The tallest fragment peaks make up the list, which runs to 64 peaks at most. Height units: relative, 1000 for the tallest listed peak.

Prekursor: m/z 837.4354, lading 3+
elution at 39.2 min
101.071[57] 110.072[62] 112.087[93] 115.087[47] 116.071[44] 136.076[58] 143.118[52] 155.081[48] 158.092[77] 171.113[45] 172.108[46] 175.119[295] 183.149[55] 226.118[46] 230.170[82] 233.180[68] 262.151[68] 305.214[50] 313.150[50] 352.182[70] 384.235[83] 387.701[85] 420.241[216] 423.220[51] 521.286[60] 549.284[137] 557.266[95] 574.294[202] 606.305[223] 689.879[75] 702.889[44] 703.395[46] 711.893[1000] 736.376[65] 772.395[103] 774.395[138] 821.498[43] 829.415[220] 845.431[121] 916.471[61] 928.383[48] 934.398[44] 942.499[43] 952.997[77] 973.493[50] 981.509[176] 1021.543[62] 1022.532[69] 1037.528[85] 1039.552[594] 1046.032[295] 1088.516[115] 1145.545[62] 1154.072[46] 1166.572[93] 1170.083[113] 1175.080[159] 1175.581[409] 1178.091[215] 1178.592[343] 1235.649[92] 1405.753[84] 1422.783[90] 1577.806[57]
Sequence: (+304.21)-DEGPAAAGDGLGRPLGPTPSQSR
Confidence: 99%
Other contenders: n/a
PTMs: a TMTpro tag on the N-terminus
Formula: C99[13C]7H173N31[15N]2O37
Theoretical neutral mass: 2509.2846 Da
Share of listed intensity explained: 70%
Cleavages seen: 16 of 22
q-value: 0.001
Protein's organism: Homo sapiens
Neutral mass: 2509.284 Da
Residues the ladder does not order: P4-A5, L11-R13, P17-T18, P19-Q21
Marked peaks: 711.89: y14 2+, 1039.55: y10, 175.12: y1, 1046.03: y22 2+, 606.31: b3, 829.42: y8, 420.24: b1, 574.29: y5, 981.51: y21 2+, 774.40: b5, 549.28: b2, 845.43: b6, 1088.52: b9, 772.40: y7, 557.27: y5-NH3, 112.09: imm R-NH3, 1235.65: y12-NH3, 1422.78: y14, 1405.75: y14-NH3, 384.24: int GLGR, 158.09: y1-NH3, 953.00: y20 2+, 1022.53: y10-NH3, 262.15: y2, 736.38: b13 2+, 1021.54: y10-H2O, 1145.55: b10, 916.47: b7, 521.29: a2, 1577.81: y16-NH3, 101.07: imm Q, 143.12: int GL-CO, 313.15: int PSQ, 305.21: tag ion, 973.49: b8, 155.08: int GP, 703.40: y14-H2O 2+ iso1, 226.12: int GPA, 171.11: int GL, 702.89: y14-H2O 2+, 942.50: y9

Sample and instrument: Source organism: Homo sapiens. Experimental condition: strain: HEK293; material: cells; fraction: 2. Enzyme: trypsin. Precursors were fragmented using HCD; instrument: Q Exactive.